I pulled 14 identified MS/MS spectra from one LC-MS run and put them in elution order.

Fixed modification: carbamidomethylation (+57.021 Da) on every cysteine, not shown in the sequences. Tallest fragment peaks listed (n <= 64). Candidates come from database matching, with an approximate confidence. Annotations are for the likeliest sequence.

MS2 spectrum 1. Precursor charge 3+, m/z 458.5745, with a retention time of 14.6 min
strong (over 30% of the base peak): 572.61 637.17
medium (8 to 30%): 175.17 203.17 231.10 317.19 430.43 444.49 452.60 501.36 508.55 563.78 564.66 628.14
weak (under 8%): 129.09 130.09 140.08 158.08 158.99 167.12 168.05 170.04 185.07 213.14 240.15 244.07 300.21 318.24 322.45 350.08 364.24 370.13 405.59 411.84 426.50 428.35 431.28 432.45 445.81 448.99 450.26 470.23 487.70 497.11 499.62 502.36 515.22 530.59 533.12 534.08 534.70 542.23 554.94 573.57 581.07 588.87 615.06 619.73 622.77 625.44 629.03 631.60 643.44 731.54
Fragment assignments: 175.17 -> y1 +R, 317.19 -> y3 +AA, 430.43 -> y4 +L, 501.36 -> y5 +A, 731.54 -> y7 +TE, 444.49 -> y8 2+ +R, 508.55 -> y9 2+ +Q, 572.61 -> y10 2+ +Q, 637.17 -> y11 2+ +E, 231.10 -> b2 +TE, 643.44 -> b5 +QQR, 213.14 -> b2-H2O, 470.23 -> b4-NH3, 203.17 -> a2, 452.60 -> parent-H2O 3+, 431.28 -> y4 13C, 502.36 -> y5 13C
Match: TEQQRTEALAAR
Confidence: firm
Not ruled out: none close

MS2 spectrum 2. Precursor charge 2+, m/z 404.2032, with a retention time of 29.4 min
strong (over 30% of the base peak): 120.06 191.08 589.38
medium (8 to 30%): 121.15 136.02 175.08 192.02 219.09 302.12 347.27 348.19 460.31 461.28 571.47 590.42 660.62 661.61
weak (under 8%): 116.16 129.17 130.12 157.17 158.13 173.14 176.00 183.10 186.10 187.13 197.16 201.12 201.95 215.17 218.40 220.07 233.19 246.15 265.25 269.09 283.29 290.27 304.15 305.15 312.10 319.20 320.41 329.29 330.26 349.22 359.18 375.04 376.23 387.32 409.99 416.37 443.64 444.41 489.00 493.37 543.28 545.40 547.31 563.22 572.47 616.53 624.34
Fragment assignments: 175.08 -> y1 +R, 290.27 -> y2 +D, 347.27 -> y3 +G, 460.31 -> y4 +I, 589.38 -> y5 +E, 219.09 -> b2 +FA, 348.19 -> b3 +E, 157.17 -> y1-H2O, 158.13 -> y1-NH3, 201.12 -> b2-H2O, 191.08 -> a2, 590.42 -> y5 13C
Match: FAEIGDR
Confidence: firm
Not ruled out: none close

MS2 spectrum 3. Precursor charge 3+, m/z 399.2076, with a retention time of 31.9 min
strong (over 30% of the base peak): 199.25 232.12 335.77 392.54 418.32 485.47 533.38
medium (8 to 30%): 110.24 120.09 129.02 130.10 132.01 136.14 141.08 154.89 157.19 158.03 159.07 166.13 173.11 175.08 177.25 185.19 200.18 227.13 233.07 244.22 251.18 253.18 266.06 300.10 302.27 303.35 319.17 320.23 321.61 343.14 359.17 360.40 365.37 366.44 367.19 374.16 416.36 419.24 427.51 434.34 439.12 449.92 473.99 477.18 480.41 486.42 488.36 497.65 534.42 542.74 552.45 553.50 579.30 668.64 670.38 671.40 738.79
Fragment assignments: 175.08 -> y1 +R, 232.12 -> y2 +G, 418.32 -> y4 +AD, 533.38 -> y5 +D, 670.38 -> y6 +H, 335.77 -> y6 2+, 392.54 -> y7 2+ +L, 449.92 -> y8 2+ +D, 485.47 -> y9 2+ +A, 227.13 -> b2 +II, 157.19 -> y1-H2O, 199.25 -> a2, 110.24 -> H immonium, 534.42 -> y5 13C
Match: IIADLHDADGR
Confidence: firm
Not ruled out: none close

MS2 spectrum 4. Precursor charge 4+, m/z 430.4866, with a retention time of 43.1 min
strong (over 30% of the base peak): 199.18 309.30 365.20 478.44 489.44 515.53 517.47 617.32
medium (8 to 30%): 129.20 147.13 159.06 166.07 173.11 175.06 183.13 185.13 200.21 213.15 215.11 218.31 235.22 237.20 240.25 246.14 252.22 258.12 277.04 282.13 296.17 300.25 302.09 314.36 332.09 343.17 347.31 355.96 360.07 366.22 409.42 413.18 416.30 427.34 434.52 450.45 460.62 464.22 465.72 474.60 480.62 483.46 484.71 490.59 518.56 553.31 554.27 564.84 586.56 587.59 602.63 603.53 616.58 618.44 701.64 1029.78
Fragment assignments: 147.13 -> y1 +K, 617.32 -> y5, 309.30 -> y5 2+, 409.42 -> y7 2+ +TV, 1029.78 -> y9 +PD, 515.53 -> y9 2+, 564.84 -> y10 2+ +V, 478.44 -> b4, 129.20 -> y1-H2O, 199.18 -> a2, 618.44 -> y5 13C
Match: LLNHIVPDTVHVM(ox)SK
Confidence: good
Not ruled out: LLNHIVPDTVH(ox)VMSK [speculative]
The peaks do not settle the modification site.

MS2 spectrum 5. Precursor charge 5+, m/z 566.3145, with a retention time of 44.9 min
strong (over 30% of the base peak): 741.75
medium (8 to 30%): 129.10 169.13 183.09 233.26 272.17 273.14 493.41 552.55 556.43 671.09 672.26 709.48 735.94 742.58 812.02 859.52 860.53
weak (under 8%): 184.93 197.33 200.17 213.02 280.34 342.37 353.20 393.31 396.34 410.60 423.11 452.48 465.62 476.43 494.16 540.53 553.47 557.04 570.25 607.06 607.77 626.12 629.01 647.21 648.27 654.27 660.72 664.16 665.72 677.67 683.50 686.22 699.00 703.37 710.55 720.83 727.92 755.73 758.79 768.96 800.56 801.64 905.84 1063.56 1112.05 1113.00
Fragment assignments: 709.48 -> y19 3+, 741.75 -> y20 3+ +P, 200.17 -> b2 +AK, 396.34 -> b4 +PV, 493.41 -> b5 +P, 703.37 -> b7 +IP, 129.10 -> y1-H2O, 183.09 -> b2-NH3
Match: AKPVPIPDAEAERIKGQVQEGVDRPK
Confidence: good
Not ruled out: none close

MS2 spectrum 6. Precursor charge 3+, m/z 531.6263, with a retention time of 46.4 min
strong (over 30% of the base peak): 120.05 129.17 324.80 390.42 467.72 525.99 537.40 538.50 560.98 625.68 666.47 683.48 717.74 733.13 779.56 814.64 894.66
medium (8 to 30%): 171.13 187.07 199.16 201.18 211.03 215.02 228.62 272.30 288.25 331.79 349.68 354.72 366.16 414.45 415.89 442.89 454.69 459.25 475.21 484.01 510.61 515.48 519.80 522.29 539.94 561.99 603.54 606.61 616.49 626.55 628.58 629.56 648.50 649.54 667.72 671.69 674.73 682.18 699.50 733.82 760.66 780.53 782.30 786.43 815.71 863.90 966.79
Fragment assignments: 390.42 -> y3 +SRK, 537.40 -> y4 +F, 666.47 -> y5 +E, 779.56 -> y6 +L, 894.66 -> y7 +D, 539.94 -> y9 2+ +LA, 683.48 -> y12 2+ +DTA, 733.13 -> y13 2+ +V, 515.48 -> b5, 628.58 -> b6 +L, 699.50 -> b7 +A, 814.64 -> b8 +D, 129.17 -> y1-H2O, 648.50 -> y5-H2O, 525.99 -> parent-H2O 3+, 120.05 -> F immonium, 780.53 -> y6 13C, 815.71 -> b8 13C
Match: KVDTALADLEFSRK
Confidence: firm
Not ruled out: none close

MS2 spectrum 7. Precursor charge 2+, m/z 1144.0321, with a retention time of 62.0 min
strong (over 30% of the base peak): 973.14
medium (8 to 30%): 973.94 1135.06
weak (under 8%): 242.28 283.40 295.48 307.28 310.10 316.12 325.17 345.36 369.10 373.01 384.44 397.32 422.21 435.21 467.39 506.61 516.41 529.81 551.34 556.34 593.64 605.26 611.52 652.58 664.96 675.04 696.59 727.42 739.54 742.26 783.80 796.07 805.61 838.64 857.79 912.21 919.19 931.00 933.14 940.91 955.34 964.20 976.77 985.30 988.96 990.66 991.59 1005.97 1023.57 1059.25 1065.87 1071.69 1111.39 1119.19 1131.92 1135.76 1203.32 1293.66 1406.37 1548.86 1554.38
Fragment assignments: 307.28 -> y2 +CK, 435.21 -> y3 +Q, 1293.66 -> y11, 1548.86 -> y14 +PGT, 973.14 -> y18 2+, 1059.25 -> y20 2+ +AT, 242.28 -> b3 +LGA, 652.58 -> b7, 739.54 -> b8 +S, 1135.06 -> parent-H2O 2+
Match: LGATPPDSPGTPVEADFEAQCK
Confidence: good
Not ruled out: none close

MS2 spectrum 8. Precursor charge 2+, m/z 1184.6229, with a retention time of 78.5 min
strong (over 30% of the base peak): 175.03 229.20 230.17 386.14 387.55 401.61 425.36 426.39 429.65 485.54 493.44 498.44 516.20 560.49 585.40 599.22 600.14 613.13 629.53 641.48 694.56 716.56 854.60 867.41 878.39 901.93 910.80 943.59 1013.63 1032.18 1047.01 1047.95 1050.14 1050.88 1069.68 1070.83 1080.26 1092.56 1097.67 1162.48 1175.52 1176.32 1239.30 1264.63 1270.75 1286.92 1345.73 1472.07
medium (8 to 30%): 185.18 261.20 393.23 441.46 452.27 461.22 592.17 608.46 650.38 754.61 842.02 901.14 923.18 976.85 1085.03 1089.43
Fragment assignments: 175.03 -> y1 +R, 716.56 -> y6, 1013.63 -> y9 +VTP, 1069.68 -> y20 2+, 516.20 -> b5 or y4, 1175.52 -> parent-H2O 2+
Match: MVAITHMSNVLGTVTPAEEIVR
Confidence: good
Not ruled out: none close

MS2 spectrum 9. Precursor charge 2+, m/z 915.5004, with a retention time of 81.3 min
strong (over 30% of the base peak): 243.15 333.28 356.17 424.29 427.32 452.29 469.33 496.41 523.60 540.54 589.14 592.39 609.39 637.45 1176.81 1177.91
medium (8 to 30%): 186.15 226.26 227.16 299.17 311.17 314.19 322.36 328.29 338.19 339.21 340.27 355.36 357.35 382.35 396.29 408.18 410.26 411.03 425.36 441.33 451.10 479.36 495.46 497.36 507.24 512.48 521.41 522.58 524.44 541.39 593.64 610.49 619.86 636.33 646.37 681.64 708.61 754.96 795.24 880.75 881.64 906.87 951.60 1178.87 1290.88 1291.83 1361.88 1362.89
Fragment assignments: 333.28 -> y2 +WK, 496.41 -> y3 +Y, 609.39 -> y4 +L, 708.61 -> y5 +V, 880.75 -> y7 +AT, 951.60 -> y8 +A, 1176.81 -> y10 +PQ, 589.14 -> y10 2+, 1290.88 -> y11 +N, 1361.88 -> y12 +A, 681.64 -> y12 2+, 243.15 -> b3 +GGQ, 356.17 -> b4 +L, 469.33 -> b5 +L, 479.36 -> y3-NH3, 592.39 -> y4-NH3, 226.26 -> b3-NH3, 338.19 -> b4-H2O, 452.29 -> b5-NH3, 636.33 -> b7-H2O, 637.45 -> b7-NH3, 328.29 -> a4, 441.33 -> a5, 512.48 -> a6, 540.54 -> y9 2+ or b6, 906.87 -> parent-H2O 2+, 357.35 -> b4 13C, 497.36 -> y3 13C, 1177.91 -> y10 13C, 1291.83 -> y11 13C
Match: GGQLLANPQAATVLYWK
Confidence: firm
Not ruled out: none close

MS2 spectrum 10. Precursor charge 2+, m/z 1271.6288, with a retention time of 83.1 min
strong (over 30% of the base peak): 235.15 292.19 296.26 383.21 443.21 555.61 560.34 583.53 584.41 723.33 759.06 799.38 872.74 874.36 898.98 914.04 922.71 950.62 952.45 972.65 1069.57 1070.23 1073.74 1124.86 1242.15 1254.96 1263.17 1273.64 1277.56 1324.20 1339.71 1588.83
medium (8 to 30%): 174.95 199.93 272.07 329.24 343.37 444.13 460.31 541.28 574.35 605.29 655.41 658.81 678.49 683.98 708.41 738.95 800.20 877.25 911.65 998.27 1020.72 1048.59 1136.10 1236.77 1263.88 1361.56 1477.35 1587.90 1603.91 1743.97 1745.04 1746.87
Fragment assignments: 174.95 -> y1 +R, 383.21 -> y3 +HA, 583.53 -> y5 +AE, 1587.90 -> y13, 235.15 -> b2 +SF, 292.19 -> b3 +G, 799.38 -> y7 or b8, 872.74 -> y15 2+ or b16 2+, 1069.57 -> b11 or y19 2+, 1743.97 -> b16 or y15
Match: SFGLPVVVGVNHFFQDTDAEHAR
Confidence: firm
Not ruled out: none close

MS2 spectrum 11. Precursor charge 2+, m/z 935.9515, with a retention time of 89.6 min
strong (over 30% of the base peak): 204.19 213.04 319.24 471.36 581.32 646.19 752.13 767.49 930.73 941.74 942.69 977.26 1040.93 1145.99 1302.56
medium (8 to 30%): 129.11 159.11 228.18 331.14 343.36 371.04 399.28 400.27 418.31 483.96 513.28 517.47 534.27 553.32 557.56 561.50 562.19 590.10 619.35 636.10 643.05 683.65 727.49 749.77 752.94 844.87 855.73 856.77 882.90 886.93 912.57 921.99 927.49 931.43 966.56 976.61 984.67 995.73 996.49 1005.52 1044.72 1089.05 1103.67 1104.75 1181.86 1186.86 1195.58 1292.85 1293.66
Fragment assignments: 619.35 -> y5, 941.74 -> y8 +PPK, 471.36 -> y8 2+, 1104.75 -> y9 +Y, 646.19 -> y10 2+ +W, 752.13 -> y12 2+ +PD, 581.32 -> b5, 767.49 -> b6 +W, 930.73 -> b7 +Y, 228.18 -> y2-H2O, 912.57 -> b7-H2O, 159.11 -> W immonium, 942.69 -> y8 13C
Match: (pyro)-QAWPDWYPPKEMIAR
Confidence: good
Not ruled out: none close

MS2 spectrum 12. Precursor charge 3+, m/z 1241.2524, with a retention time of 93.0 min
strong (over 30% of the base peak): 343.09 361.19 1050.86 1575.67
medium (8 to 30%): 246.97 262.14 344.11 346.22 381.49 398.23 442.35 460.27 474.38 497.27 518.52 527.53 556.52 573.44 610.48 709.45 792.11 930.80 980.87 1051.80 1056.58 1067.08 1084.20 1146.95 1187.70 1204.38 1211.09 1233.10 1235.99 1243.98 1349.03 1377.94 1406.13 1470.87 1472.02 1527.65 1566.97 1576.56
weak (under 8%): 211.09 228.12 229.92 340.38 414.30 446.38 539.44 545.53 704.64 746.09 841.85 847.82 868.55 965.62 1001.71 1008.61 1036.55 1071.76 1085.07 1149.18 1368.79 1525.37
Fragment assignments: 792.11 -> y13 2+, 841.85 -> y14 2+ +V, 704.64 -> y17 3+ +WDK, 1149.18 -> y18 2+ +W, 980.87 -> y26 3+, 1575.67 -> y28 2+ +PI, 1050.86 -> y28 3+, 228.12 -> b2 +LN, 343.09 -> b3 +D, 474.38 -> b4 +M, 573.44 -> b5 +V, 211.09 -> b2-NH3, 446.38 -> a4, 545.53 -> a5, 1349.03 -> y23 2+ or b25-H2O 2+, 1406.13 -> y25 2+ or b26-H2O 2+
Match: LNDMVPIEGGPGSSAWWDKVPSKFDNWGEAEFR
Confidence: good
Not ruled out: none close

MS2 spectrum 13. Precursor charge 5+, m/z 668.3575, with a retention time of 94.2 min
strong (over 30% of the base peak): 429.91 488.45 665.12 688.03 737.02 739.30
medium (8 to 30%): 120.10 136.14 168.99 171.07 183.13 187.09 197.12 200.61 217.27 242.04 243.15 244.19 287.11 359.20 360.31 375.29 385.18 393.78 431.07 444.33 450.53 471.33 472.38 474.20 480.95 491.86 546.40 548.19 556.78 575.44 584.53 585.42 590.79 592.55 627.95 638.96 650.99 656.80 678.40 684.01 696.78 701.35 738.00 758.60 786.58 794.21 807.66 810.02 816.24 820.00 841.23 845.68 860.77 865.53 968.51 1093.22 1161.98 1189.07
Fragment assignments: 200.61 -> y3 2+ +PQR, 471.33 -> y4 +A, 584.53 -> y5 +L, 737.02 -> y13 2+, 665.12 -> parent-H2O 5+, 120.10 -> F immonium, 136.14 -> Y immonium
Match: IEYDPNRTAFIALITFPDGKQSYILAPQR
Confidence: good
Not ruled out: none close

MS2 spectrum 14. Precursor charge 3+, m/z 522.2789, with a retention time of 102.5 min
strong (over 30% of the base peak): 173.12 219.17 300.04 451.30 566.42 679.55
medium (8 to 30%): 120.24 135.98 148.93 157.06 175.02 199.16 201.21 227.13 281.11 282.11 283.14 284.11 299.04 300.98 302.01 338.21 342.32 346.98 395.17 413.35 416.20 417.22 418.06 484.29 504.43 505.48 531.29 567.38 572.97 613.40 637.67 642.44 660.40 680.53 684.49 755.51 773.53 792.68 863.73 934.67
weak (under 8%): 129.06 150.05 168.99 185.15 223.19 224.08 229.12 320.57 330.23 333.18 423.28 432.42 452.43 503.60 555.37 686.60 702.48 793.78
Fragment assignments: 338.21 -> y2 +YR, 451.30 -> y3 +L, 566.42 -> y4 +D, 679.55 -> y5 +L, 792.68 -> y6 +I, 863.73 -> y7 +A, 432.42 -> y7 2+, 934.67 -> y8 +A, 503.60 -> y9 2+ +A, 201.21 -> b2 +SI, 330.23 -> b3 +E, 702.48 -> b7, 773.53 -> b8 +A, 613.40 -> b6-H2O, 755.51 -> b8-H2O, 173.12 -> a2, 452.43 -> y3 13C, 567.38 -> y4 13C, 680.53 -> y5 13C, 793.78 -> y6 13C
Match: SIEETAAAILDLYR
Confidence: firm
Not ruled out: none close

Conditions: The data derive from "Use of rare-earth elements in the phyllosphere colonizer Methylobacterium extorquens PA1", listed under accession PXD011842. The sample analysed here came from Methylorubrum extorquens PA1. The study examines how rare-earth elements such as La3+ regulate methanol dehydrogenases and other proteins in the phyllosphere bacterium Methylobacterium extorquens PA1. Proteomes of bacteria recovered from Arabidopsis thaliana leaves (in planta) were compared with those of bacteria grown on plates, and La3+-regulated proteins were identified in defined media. Sample details: strain: PA1; material: bacterial cells. enzyme=trypsin. Setup: Orbitrap Fusion, HCD. MS2 resolution: low (0.5 m/z tolerance).